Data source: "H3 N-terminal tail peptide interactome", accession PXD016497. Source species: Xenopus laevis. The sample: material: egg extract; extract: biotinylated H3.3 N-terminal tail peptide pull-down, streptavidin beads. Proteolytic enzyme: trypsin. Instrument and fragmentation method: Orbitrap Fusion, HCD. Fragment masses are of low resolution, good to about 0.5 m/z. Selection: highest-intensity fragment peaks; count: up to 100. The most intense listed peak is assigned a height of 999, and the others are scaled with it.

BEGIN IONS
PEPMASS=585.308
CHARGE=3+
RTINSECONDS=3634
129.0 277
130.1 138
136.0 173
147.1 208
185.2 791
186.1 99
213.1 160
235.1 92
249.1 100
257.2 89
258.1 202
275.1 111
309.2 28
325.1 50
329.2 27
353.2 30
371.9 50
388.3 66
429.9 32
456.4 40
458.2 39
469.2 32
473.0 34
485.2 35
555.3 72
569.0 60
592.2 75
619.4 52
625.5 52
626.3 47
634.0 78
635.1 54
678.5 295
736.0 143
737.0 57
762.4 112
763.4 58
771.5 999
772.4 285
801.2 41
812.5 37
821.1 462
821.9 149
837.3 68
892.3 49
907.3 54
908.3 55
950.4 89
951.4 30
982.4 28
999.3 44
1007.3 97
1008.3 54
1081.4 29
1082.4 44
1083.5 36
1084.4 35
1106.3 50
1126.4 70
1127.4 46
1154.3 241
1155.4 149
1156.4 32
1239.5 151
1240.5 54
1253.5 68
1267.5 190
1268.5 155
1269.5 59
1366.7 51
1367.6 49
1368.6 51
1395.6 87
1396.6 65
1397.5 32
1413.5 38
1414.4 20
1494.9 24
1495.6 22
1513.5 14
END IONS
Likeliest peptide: IVADSIRDEYGFLQK
Confidence: high, 99%
Calculated monoisotopic mass: 1752.9046 Da
Bonds covered: 8 of 14
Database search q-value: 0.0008
Stretches of unproven order: S5-Y10, G11-F12
Matched peaks: y(1) +K at 147.1 | y(2) +Q at 275.1 | y(3) +L at 388.3 | y(5) +GF at 592.2 | y(11)^2 at 678.5 | y(12)^2 +D at 736.0 | y(13)^2 +A at 771.5 | y(14)^2 +V at 821.1 | b(2) +IV at 213.1 | b(12) at 1366.7 | y(1)-H2O at 129.0 | y(2)-NH3 at 258.1 | y(13)-H2O^2 at 762.4 | a(2) at 185.2 | a(5) at 458.2 | immonium Y at 136.0 | b(12) iso1 at 1367.6